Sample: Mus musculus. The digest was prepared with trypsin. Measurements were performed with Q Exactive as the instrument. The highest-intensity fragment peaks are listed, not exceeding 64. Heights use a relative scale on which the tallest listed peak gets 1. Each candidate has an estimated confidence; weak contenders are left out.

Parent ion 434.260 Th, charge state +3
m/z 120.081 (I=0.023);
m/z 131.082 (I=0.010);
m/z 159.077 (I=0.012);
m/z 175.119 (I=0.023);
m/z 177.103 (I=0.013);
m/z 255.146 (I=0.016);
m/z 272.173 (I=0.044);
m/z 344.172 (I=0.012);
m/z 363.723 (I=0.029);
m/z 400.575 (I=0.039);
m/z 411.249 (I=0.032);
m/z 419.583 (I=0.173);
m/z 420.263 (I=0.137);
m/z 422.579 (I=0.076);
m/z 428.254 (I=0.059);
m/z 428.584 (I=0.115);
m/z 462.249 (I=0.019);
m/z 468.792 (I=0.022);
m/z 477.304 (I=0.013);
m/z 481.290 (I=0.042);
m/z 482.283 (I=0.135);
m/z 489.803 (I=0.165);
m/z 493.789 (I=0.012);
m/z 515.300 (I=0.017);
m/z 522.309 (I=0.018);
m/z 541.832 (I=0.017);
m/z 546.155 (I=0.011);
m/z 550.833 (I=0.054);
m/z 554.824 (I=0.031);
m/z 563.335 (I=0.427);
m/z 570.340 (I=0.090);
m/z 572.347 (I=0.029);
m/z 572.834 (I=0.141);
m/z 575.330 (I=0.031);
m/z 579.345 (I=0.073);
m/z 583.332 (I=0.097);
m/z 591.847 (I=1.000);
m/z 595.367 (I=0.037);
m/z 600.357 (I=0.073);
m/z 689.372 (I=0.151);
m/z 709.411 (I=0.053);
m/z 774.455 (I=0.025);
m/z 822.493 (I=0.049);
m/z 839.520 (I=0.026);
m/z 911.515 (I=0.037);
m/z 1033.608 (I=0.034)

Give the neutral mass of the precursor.
Computed: 1299.758 Da. Method: (m/z − 1.00728) × 3.

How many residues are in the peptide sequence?
Its length is 11 residues.

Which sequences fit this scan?
* TGFRLNLARPR (prob. 99%)

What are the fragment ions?
591.847 (y10-NH3++), 563.335 (y9-NH3++), 489.803 (y8-NH3++), 689.372 (b6), 420.263 (y7++), 482.283 (y4-NH3), 428.584 (precursor-NH3+++), 600.357 (y10++), 428.254 (precursor-H2O+++), 709.411 (y6-NH3), 822.493 (y7-NH3), 272.173 (y2), 400.575 (y10+++), 595.367 (y5-NH3), 411.249 (y3-NH3), 575.330 (b5), 554.824 (b10-H2O++), 363.723 (y6++), 839.520 (y7), 120.081 (immonium F), 175.119 (y1), 462.249 (b4), 515.300 (b9++), 255.146 (y2-NH3), 159.077 (b2), 131.082 (a2)